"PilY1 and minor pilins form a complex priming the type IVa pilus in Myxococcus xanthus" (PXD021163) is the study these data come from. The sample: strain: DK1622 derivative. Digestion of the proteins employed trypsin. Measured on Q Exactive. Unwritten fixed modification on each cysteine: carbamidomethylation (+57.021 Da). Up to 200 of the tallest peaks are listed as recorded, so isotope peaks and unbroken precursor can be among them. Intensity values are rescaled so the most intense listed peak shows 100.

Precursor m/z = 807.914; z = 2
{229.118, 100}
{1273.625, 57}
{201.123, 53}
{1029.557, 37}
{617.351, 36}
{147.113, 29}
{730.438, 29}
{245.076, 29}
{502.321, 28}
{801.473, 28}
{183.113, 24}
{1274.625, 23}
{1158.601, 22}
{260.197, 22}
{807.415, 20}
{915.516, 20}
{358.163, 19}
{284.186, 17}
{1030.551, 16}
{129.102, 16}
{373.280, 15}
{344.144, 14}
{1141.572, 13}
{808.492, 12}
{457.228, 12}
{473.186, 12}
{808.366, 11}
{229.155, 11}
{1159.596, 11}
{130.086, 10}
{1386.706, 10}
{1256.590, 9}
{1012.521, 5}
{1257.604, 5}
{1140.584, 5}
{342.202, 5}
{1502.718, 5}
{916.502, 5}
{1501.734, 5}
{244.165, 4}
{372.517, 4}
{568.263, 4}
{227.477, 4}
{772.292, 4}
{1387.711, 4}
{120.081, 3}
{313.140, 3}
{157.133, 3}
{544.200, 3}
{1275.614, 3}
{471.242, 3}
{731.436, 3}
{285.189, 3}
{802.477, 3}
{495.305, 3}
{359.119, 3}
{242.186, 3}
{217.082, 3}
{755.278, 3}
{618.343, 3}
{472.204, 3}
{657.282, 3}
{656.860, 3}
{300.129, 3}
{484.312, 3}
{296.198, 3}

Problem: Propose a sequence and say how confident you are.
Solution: {"LDIDENNALDELLK": "99%"}

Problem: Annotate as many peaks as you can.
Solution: 129.102 [y1-H2O+] | 130.086 [y1-NH3+] | 147.113 [y1+] | 201.123 [a2+] | 217.082 [DE-CO internal] | 229.118 [b2+] | 242.186 [y2-H2O+] | 245.076 [DE internal] | 260.197 [y2+] | 300.129 [NNA internal] | 342.202 [b3+] | 344.144 [DID internal] | 358.163 [IDE internal] | 359.119 [DEN internal] | 373.280 [y3+] | 457.228 [b4+] | 471.242 [LDEL internal] | 472.204 [IDEN internal] | 473.186 [DIDE internal] | 484.312 [y4-H2O+] | 502.321 [y4+] | 568.263 [b5-H2O+] | 617.351 [y5+] | 730.438 [y6+] | 731.436 [y6+ M+1] | 801.473 [y7+] | 802.477 [y7+ M+1] | 915.516 [y8+] | 1012.521 [y9-NH3+] | 1029.557 [y9+] | 1140.584 [y10-H2O+] | 1141.572 [y10-NH3+] | 1158.601 [y10+] | 1159.596 [y10+ M+1] | 1256.590 [y11-NH3+] | 1257.604 [y11-NH3+ M+1] | 1273.625 [y11+] | 1274.625 [y11+ M+1] | 1386.706 [y12+] | 1387.711 [y12+ M+1] | 1501.734 [y13+]